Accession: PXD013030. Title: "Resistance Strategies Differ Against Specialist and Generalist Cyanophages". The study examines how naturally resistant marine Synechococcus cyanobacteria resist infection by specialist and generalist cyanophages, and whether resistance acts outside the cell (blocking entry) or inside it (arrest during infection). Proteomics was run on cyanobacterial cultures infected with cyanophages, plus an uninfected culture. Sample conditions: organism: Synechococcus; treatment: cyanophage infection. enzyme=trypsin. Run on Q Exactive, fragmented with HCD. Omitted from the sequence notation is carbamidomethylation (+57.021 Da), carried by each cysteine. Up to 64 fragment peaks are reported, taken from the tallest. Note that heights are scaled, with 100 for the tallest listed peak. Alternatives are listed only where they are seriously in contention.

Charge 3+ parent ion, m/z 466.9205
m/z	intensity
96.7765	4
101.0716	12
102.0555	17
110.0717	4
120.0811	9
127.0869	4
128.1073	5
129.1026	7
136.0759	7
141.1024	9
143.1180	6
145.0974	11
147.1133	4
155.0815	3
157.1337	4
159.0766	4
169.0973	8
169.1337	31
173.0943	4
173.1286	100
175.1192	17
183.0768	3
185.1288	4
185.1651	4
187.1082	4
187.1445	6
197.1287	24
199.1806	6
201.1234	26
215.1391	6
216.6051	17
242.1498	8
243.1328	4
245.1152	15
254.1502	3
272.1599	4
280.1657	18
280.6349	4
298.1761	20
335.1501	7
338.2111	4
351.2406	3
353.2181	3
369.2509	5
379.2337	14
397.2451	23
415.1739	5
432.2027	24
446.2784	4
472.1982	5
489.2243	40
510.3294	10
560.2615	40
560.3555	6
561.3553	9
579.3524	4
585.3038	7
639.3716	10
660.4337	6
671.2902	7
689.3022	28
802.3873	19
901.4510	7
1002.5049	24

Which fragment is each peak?
ion	m/z
E immonium	102.0555
internal GP-CO	127.0869
internal GP	155.0815
internal PV-CO	169.1337
a2	173.1286
y1	175.1192
internal TL-CO	187.1445
internal PV	197.1287
b2	201.1234
internal TL	215.1391
y3²⁺	216.6051
y4²⁺	245.1152
b3-H2O	280.1657
y5²⁺	280.6349
b3	298.1761
y2	335.1501
a4	369.2509
b4-H2O	379.2337
b4	397.2451
y3-NH3	415.1739
y3	432.2027
y4-NH3	472.1982
y4	489.2243
internal PVTLV	510.3294
y5	560.2615
internal PVTLVE	639.3716
y6-H2O	671.2902
y6	689.3022
y8	901.4510
y9	1002.5049

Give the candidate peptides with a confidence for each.
SIPVTLVEAGPCR
Match probability: 0.85
Next best: SIPVTVLEAGPCR (confidence 0.15)
The order of two neighbouring residues is in doubt.

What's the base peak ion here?
At m/z 173.1286 the ion is a2, which denotes the first 2 residues (SI), charge 1+, minus CO.

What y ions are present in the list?
y1, y2, y3, y4, y5, y6, y8 and y9.

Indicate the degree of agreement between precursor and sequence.
Computed m/z 466.9185, giving +4.3 ppm error.